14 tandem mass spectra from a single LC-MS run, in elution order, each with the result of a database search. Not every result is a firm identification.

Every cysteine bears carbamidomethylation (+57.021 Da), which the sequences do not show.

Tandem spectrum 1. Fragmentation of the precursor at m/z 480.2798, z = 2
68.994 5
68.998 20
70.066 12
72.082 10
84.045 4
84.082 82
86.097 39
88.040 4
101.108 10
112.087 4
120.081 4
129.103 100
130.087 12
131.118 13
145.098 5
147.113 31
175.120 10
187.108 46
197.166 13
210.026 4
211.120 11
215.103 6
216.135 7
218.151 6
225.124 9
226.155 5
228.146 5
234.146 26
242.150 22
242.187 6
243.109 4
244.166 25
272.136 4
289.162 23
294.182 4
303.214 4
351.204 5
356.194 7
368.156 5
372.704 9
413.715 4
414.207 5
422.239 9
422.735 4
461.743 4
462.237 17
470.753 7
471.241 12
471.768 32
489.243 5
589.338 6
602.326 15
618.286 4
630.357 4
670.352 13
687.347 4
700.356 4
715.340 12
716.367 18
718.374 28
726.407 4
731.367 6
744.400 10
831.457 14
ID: KIEQQVSK
Estimated confidence: 0.99
Other possibilities: none in contention
Intensity explained: 49%; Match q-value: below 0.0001; Species: Mus musculus
Fragment annotation: 129.10 is y1-H2O; 84.08 is imm. K-NH3; 86.10 is imm. L/I; 471.77 is precursor-NH3++; 147.11 is y1; 718.37 is y6; 234.15 is y2; 831.46 is y7; 130.09 is y1-NH3; 101.11 is a1; 72.08 is imm. V; 216.14 is y2-H2O; 356.19 is internal QQV; 589.34 is y5; 242.19 is b2; 726.41 is b6; 700.36 is y6-H2O; 84.05 is imm. E-H2O

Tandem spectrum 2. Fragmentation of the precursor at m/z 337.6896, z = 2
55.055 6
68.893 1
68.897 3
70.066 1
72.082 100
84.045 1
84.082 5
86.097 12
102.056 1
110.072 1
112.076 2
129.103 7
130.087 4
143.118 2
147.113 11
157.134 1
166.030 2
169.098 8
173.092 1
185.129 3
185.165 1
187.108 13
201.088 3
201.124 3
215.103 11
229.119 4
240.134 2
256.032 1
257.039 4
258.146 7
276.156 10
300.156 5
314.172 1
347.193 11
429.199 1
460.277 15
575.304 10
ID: DVVITGA
Estimated confidence: 0.65
Other possibilities: anything else (0.35)
Fragment annotation: 72.08 is imm. V; 460.28 is y5; 187.11 is a2; 86.10 is imm. L/I; 215.10 is b2; 314.17 is b3

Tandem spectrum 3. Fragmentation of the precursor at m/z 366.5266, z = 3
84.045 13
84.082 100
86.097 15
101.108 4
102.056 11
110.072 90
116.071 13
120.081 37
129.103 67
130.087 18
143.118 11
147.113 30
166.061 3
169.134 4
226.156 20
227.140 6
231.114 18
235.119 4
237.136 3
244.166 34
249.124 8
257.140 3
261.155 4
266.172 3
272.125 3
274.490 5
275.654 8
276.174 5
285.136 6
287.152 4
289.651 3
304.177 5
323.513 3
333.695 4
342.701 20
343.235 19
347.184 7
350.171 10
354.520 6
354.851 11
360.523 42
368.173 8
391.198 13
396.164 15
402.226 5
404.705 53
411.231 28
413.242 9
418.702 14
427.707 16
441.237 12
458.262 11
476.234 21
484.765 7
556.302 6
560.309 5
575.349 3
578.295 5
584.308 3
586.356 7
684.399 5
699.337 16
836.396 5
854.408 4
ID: EFHFRHPK
Estimated confidence: 0.98
Other possibilities: none in contention
Intensity explained: 72%; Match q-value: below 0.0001; Species: Mus musculus
Fragment annotation: 84.08 is imm. K-NH3; 110.07 is imm. H; 129.10 is y1-H2O; 360.52 is precursor-H2O+++; 120.08 is imm. F; 244.17 is y2; 147.11 is y1; 411.23 is y6++; 476.23 is b7++; 226.16 is y2-H2O; 342.70 is y5++; 130.09 is y1-NH3; 427.71 is b6++; 699.34 is b5-H2O; 396.16 is b3-H2O; 418.70 is b6-H2O++; 84.05 is imm. E-H2O; 441.24 is internal HFR; 102.06 is a1; 350.17 is b5-H2O++; 249.12 is a2; 484.77 is y7++; 227.14 is y2-NH3; 285.14 is internal FH; 836.40 is b6-H2O; 684.40 is y5; 578.30 is internal HFRH; 274.49 is y6+++; 304.18 is internal FR; 854.41 is b6; 101.11 is imm. K; 235.12 is internal HP; 323.51 is y7+++; 257.14 is internal FH-CO; 272.13 is b4-H2O++

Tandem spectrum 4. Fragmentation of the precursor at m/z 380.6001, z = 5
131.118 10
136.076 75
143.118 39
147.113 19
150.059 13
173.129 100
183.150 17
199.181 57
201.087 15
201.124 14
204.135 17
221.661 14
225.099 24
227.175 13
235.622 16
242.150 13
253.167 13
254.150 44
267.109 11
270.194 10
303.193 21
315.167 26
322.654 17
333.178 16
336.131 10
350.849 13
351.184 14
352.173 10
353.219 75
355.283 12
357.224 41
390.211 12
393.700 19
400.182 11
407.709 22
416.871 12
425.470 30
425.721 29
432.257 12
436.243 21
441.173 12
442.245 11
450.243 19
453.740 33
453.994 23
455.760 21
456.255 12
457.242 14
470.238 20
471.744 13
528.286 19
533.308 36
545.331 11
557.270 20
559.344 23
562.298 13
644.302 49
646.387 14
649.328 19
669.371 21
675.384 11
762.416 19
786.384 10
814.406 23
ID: SLRIYESHVGISSHEGK
Estimated confidence: 0.99
Other possibilities: none in contention
Intensity explained: 39%; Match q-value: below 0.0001
Fragment annotation: 173.13 is a2; 136.08 is imm. Y; 644.30 is y6; 357.22 is b3; 315.17 is y3-H2O; 814.41 is y8; 407.71 is y8++; 470.24 is y4; 557.27 is y5; 762.42 is b6; 147.11 is y1; 204.14 is y2; 322.65 is y6++; 333.18 is y3; 235.62 is y4++; 201.12 is b2; 351.18 is y10+++ 13C; 457.24 is y9++; 562.30 is internal RIYE; 350.85 is y10+++; 441.17 is internal SSHE

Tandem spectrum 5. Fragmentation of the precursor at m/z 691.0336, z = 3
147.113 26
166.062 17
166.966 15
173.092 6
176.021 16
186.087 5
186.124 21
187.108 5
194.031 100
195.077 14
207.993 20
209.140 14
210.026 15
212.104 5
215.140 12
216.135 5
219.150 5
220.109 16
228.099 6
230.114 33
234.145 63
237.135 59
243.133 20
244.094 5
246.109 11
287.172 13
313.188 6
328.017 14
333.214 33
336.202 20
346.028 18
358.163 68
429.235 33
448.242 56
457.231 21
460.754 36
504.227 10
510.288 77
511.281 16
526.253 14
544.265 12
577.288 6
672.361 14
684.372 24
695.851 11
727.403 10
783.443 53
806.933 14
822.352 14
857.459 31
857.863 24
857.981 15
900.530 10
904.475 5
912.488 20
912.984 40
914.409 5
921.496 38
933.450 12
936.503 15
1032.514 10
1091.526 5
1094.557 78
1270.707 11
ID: TQQTNDIELQQEQRIVK
Estimated confidence: 0.90
Other possibilities: none in contention
Intensity explained: 16%; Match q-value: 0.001; Species: Mus musculus
Fragment annotation: 912.98 is y15-NH3++; 921.50 is y15++; 230.11 is b2; 857.46 is y14++; 147.11 is y1; 912.49 is y15-H2O++; 806.93 is y13++; 1270.71 is y10; 900.53 is y7; 212.10 is b2-H2O

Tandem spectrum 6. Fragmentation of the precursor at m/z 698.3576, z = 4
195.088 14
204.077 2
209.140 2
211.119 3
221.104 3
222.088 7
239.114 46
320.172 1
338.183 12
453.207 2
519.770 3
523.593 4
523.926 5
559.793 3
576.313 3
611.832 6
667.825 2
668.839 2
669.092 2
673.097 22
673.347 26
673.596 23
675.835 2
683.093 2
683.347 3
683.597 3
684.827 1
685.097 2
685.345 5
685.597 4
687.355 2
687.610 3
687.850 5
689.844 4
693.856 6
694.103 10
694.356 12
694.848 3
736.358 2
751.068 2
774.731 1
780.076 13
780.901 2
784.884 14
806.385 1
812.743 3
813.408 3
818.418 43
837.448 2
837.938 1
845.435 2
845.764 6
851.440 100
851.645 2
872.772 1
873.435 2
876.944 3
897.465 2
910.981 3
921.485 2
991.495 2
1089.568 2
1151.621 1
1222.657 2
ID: THVDSLRTQLAPHSEQMRESLAQR
Estimated confidence: 0.99
Other possibilities: none in contention
Intensity explained: 79%; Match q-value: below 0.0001; Species: Mus musculus
Fragment annotation: 851.44 is y22+++; 239.11 is b2; 818.42 is y21+++; 673.35 is y23++++ 13C; 673.60 is y23++++ 13C2; 673.10 is y23++++; 784.88 is y13++; 780.08 is y20+++; 694.36 is precursor-NH3++++ 13C; 338.18 is b3; 694.10 is precursor-NH3++++; 693.86 is precursor-H2O++++; 611.83 is b11++; 523.93 is y13+++ 13C; 523.59 is y13+++; 576.31 is b10++; 559.79 is y9++; 211.12 is a2; 519.77 is b9++; 221.10 is b2-H2O; 876.94 is y15++; 667.83 is y11++; 1222.66 is b11; 453.21 is b4; 751.07 is y19+++; 736.36 is y12++; 991.50 is y17++; 872.77 is b23+++; 1151.62 is b10; 320.17 is b3-H2O

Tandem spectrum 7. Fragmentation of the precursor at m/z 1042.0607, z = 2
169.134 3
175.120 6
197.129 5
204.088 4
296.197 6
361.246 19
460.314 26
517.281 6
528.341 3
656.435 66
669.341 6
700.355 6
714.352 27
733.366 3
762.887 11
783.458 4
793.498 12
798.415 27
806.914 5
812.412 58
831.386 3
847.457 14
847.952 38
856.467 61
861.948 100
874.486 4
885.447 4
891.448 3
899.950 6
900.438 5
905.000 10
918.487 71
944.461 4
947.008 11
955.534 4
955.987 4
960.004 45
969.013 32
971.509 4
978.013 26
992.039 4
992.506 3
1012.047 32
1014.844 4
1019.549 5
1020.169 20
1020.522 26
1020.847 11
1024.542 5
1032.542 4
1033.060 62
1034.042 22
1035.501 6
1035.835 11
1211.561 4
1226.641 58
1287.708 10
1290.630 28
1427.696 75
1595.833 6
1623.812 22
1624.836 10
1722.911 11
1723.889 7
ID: FLEEATRVSQEHPVVLTK
Estimated confidence: 0.90
Other possibilities: none in contention
Intensity explained: 58%; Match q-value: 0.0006; Species: Mus musculus
Fragment annotation: 861.95 is b15++; 1427.70 is b12; 918.49 is b16++; 656.44 is y6; 1033.06 is precursor-H2O++; 812.41 is b14++; 960.00 is b17-H2O++; 969.01 is b17++; 1290.63 is b11; 714.35 is b12++; 460.31 is y4; 1623.81 is b14; 361.25 is y3; 847.46 is y15++; 793.50 is y7; 762.89 is b13++; 1595.83 is a14; 296.20 is internal PVV; 197.13 is internal PV; 169.13 is internal PV-CO

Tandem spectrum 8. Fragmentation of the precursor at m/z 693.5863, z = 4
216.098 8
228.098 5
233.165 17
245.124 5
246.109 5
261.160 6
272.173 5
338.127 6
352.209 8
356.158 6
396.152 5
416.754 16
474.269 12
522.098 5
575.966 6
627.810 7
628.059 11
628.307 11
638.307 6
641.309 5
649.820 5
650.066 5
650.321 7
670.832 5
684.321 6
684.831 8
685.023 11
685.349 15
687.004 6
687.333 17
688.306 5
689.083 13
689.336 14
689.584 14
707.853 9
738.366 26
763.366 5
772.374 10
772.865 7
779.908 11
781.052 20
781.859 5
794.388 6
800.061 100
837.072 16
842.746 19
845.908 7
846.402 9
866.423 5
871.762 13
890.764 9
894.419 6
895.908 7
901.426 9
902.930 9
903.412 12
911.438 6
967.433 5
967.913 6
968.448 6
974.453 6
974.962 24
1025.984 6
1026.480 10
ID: TGSQGQCTQVRVEFMDDTSRSIIR
Estimated confidence: 0.90
Other possibilities: none in contention
Intensity explained: 44%; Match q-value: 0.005; Species: Mus musculus
Fragment annotation: 800.06 is y20+++; 738.37 is y18+++; 781.05 is y19+++; 842.75 is y21+++; 416.75 is y7++; 689.34 is precursor-NH3++++; 689.58 is precursor-NH3++++ 13C; 871.76 is y22+++; 689.08 is precursor-H2O++++; 474.27 is y8++; 685.02 is y17+++; 890.76 is y23+++; 216.10 is internal SQ; 356.16 is b4-H2O; 246.11 is b3; 228.10 is b3-H2O; 670.83 is y11++

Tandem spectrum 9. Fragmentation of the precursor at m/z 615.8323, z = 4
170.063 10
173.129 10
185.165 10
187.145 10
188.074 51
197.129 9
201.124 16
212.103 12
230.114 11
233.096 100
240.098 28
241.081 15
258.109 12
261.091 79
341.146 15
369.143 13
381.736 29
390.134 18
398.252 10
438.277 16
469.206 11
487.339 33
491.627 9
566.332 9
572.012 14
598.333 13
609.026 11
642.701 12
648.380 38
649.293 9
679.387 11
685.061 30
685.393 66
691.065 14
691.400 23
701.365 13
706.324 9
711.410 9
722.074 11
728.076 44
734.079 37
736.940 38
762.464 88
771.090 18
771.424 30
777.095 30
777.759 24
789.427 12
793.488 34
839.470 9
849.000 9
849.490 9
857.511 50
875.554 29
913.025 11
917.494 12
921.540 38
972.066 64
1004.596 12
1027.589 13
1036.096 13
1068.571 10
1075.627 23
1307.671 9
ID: MEEQTQQIRLQAEIFQARLK
Estimated confidence: 0.99
Other possibilities: none in contention
Intensity explained: 63%; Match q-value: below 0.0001; Species: Mus musculus
Fragment annotation: 233.10 is a2; 762.46 is y6; 261.09 is b2; 972.07 is y16++; 857.51 is y14++; 736.94 is y12++; 648.38 is y16+++; 921.54 is y15++; 734.08 is y18+++; 793.49 is y13++; 487.34 is y4; 777.10 is y19+++; 381.74 is y6++; 875.55 is y7; 240.10 is internal EQ-H2O; 691.40 is y17+++ 13C; 1075.63 is y9; 390.13 is b3; 438.28 is y7++; 691.07 is y17+++; 572.01 is y14+++; 1027.59 is y17-NH3++; 1036.10 is y17++; 258.11 is internal EQ; 1004.60 is y8; 212.10 is internal QT-H2O; 913.03 is y15-NH3++; 230.11 is internal QT; 398.25 is internal QIR; 491.63 is y12+++; 849.00 is y14-NH3++

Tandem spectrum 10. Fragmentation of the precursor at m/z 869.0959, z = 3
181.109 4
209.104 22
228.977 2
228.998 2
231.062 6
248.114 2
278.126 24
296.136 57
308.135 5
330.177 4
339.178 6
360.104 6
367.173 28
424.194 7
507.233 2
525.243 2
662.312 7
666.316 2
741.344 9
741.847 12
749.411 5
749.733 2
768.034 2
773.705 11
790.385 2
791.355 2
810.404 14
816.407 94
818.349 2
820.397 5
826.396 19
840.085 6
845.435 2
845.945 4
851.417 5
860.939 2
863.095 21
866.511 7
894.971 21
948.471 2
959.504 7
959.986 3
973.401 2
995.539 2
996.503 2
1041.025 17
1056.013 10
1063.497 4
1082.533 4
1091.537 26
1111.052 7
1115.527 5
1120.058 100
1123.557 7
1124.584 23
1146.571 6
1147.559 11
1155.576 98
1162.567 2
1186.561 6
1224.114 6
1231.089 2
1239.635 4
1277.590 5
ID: SAHAGTYEVRFFDEESYSLLRK
Estimated confidence: 0.99
Other possibilities: none in contention
Intensity explained: 75%; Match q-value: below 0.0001; Species: Mus musculus
Fragment annotation: 1120.06 is y18++; 1155.58 is y19++; 816.41 is y20+++; 296.14 is b3; 367.17 is b4; 1091.54 is y17++; 278.13 is b3-H2O; 209.10 is internal AH; 863.10 is precursor-H2O+++; 894.97 is y14++; 1041.03 is y16++; 741.85 is b13++ 13C; 741.34 is b13++; 424.19 is b5; 1111.05 is y18-H2O++; 866.51 is y7; 1146.57 is y19-H2O++; 1224.11 is y20++; 840.09 is y21+++; 339.18 is a4; 1082.53 is y17-H2O++; 181.11 is internal AH-CO; 1239.64 is y10; 525.24 is b6; 845.44 is y13++; 507.23 is b6-H2O

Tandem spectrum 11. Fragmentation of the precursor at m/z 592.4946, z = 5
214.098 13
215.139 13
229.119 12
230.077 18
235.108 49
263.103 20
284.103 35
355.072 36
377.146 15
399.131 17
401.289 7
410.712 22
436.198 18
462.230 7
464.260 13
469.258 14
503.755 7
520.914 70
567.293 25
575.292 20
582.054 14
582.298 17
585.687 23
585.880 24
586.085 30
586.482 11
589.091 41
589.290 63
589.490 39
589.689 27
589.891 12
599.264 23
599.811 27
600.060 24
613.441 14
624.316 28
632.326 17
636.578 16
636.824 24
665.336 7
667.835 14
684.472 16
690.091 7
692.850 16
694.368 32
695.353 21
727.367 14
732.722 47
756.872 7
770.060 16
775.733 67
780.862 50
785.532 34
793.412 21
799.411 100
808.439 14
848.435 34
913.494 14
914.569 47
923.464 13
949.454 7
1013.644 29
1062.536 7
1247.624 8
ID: WNDFAEDSLRVIQHNALEDRSISDK
Estimated confidence: 0.99
Other possibilities: none in contention
Intensity explained: 42%; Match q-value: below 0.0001
Fragment annotation: 799.41 is y21+++; 775.73 is y20+++; 589.29 is precursor-NH3^5 13C; 732.72 is y19+++; 589.09 is precursor-NH3^5; 589.49 is precursor-NH3^5 13C2; 284.10 is b2-NH3; 848.44 is y22+++; 694.37 is y18+++; 624.32 is y11++; 589.69 is precursor-NH3^5 13C3; 567.29 is y10++; 410.71 is y7++; 399.13 is b3-NH3; 692.85 is y12++; 377.15 is internal NDF; 1247.62 is y11; 1062.54 is y9; 756.87 is y13++; 462.23 is y12+++; 949.45 is y8

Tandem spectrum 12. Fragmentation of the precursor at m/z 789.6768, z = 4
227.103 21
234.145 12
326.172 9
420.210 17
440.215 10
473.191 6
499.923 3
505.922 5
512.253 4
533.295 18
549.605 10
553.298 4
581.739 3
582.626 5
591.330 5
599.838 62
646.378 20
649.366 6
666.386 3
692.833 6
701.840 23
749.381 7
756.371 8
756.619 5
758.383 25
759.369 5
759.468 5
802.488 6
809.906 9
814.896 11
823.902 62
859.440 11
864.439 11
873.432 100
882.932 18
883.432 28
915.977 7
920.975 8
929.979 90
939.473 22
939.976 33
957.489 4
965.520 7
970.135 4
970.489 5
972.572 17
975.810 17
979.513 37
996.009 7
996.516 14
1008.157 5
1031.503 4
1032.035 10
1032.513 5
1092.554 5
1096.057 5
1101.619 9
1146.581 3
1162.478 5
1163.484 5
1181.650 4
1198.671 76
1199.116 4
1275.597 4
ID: EIVEHLSERGHDIMVLVPEVNLLLGESK
Estimated confidence: 0.90
Other possibilities: none in contention
Intensity explained: 72%; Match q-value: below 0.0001
Fragment annotation: 873.43 is b15++; 929.98 is b16++; 1198.67 is y11; 823.90 is b14++; 599.84 is y11++; 979.51 is b17++; 758.38 is b13++; 701.84 is b12++; 227.10 is internal PE; 646.38 is y6; 533.30 is y5; 972.57 is y9; 420.21 is y4; 234.15 is y2; 864.44 is b15-H2O++; 814.90 is b14-H2O++; 440.22 is internal PEVN; 549.61 is b14+++; 326.17 is internal VPE; 1101.62 is y10; 920.98 is b16-H2O++; 749.38 is b13-H2O++; 692.83 is b12-H2O++; 649.37 is y12++; 1092.55 is b19++; 759.47 is y7; 582.63 is b15+++; 505.92 is b13+++; 591.33 is y11-NH3++; 1199.12 is b21++; 553.30 is internal PEVNL; 1181.65 is y11-NH3; 666.39 is internal PEVNLL

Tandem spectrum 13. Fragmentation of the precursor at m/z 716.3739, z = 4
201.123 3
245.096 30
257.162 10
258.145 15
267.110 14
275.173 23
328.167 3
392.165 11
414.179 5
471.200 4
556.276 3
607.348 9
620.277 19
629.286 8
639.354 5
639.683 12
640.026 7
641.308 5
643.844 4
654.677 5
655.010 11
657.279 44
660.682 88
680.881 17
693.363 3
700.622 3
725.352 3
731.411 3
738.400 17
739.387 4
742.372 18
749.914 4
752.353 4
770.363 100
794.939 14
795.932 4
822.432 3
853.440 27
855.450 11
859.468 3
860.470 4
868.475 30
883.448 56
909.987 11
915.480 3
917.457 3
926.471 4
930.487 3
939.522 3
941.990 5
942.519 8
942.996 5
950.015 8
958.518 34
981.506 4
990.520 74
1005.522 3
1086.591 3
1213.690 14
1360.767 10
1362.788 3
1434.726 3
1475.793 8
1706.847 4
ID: HEFGWIIPM(+15.99)FLDFPLSERKLDQK
Estimated confidence: 0.99
Other possibilities: none in contention
Intensity explained: 80%; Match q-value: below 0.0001; Species: Mus musculus
Fragment annotation: 770.36 is b6; 660.68 is y16+++; 990.52 is y16++; 883.45 is b7; 657.28 is b5; 958.52 is y16-CH4SO++; 245.10 is internal PM(+15.99); 868.48 is y14++; 275.17 is y2; 620.28 is internal PM(+15.99)FLD; 742.37 is a6; 680.88 is y11++; 738.40 is y12++; 258.15 is y2-NH3; 267.11 is b2; 1213.69 is y10; 794.94 is y13++; 855.45 is a7; 392.17 is internal PM(+15.99)F; 1360.77 is y11; 257.16 is y2-H2O; 607.35 is y10++; 1475.79 is y12; 629.29 is a5; 941.99 is y15++; 414.18 is b3; 981.51 is y16-H2O++; 471.20 is b4; 752.35 is b6-H2O; 859.47 is y14-H2O++; 201.12 is internal LS

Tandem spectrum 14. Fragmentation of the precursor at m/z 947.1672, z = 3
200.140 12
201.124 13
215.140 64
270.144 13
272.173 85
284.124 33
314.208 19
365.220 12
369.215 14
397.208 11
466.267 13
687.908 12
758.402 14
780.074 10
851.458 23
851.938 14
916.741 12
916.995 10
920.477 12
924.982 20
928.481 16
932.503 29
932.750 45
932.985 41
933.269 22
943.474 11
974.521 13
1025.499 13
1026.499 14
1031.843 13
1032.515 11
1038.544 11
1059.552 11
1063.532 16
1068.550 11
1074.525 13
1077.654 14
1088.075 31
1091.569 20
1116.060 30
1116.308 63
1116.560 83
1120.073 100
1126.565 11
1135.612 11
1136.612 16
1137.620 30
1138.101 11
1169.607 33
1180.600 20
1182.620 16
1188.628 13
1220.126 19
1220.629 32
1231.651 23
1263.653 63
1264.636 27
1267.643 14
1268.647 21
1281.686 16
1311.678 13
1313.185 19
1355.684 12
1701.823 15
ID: TLVSTVGSM(+15.99)VFSEGEAQRLIEILSEK
Estimated confidence: 0.90
Other possibilities: none in contention
Intensity explained: 33%; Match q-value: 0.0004; Species: Mus musculus
Fragment annotation: 1120.07 is y20++; 215.14 is b2; 1263.65 is y23++; 1169.61 is y21++; 1220.63 is y22++ 13C; 1088.08 is y20-CH4SO++; 1231.65 is y23-CH4SO++; 851.46 is y15++; 924.98 is y16++; 1091.57 is y19++; 1313.19 is y24++; 1220.13 is y22++; 314.21 is b3; 1182.62 is b22++; 974.52 is y17++

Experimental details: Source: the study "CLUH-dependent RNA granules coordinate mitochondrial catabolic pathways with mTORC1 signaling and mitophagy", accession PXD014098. Derived from Mus musculus. The study asks how the mRNA-binding protein CLUH organises mitochondrial metabolism in liver cells in response to nutrients. Label-free proteomics compared primary hepatocytes from liver-specific Cluh knockout mice and wild-type littermates, under basal glucose-rich medium and after 2 h of HBSS starvation. Experimental condition: material: primary hepatocytes; genotype: liver-specific Cluh knockout. The protease here was trypsin. Acquired on Q Exactive with HCD.